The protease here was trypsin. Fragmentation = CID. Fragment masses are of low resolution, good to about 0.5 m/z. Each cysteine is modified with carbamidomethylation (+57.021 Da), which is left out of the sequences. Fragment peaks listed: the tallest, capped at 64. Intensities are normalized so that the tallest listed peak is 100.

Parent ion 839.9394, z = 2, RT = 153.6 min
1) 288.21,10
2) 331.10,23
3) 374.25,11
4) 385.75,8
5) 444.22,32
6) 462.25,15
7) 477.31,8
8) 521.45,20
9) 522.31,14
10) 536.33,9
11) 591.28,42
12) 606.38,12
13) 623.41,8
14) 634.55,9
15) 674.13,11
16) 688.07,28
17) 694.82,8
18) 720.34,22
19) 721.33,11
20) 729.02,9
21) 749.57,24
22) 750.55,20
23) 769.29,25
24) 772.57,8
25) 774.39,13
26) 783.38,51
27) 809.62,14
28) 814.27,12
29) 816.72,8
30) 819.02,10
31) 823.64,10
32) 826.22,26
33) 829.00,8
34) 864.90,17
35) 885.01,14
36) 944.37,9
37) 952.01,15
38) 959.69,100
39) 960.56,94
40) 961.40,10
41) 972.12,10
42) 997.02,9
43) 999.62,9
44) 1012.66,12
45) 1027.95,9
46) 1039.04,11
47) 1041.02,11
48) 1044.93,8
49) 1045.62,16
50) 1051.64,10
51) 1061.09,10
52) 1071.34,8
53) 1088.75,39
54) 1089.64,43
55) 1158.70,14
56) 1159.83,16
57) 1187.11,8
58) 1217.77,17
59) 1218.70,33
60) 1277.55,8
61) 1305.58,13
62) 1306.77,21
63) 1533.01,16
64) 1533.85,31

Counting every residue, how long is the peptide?
It contains 14 residues.

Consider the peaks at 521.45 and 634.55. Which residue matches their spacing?
The distance between the peaks is 113.10, which fits the residue mass of leucine or isoleucine (L/I), 113.08.

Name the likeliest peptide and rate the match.
[+43.0058]-AFSLEEPIDLFNLK
Confidence in the match: 0.90

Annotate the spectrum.
y3 at 374.25, b4-H2O at 444.22, b4 at 462.25, y4 at 521.45, b5 at 591.28, y5 at 634.55, b6 at 720.34, b6 13C at 721.33, y6 at 749.57, y13++ at 783.38, y8 at 959.69, b9 at 1045.62, y9 at 1088.75, b10 at 1158.70, y10 at 1217.77, b13 at 1533.01

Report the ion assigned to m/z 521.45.
That's y4 at m/z 521.45, in other words the last 4 residues (FNLK), charge 1+.

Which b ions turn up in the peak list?
b4, b5, b6, b9, b10 and b13.

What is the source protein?
Uncharacterized protein YddK (yddK, P96648), residues 225 to 238.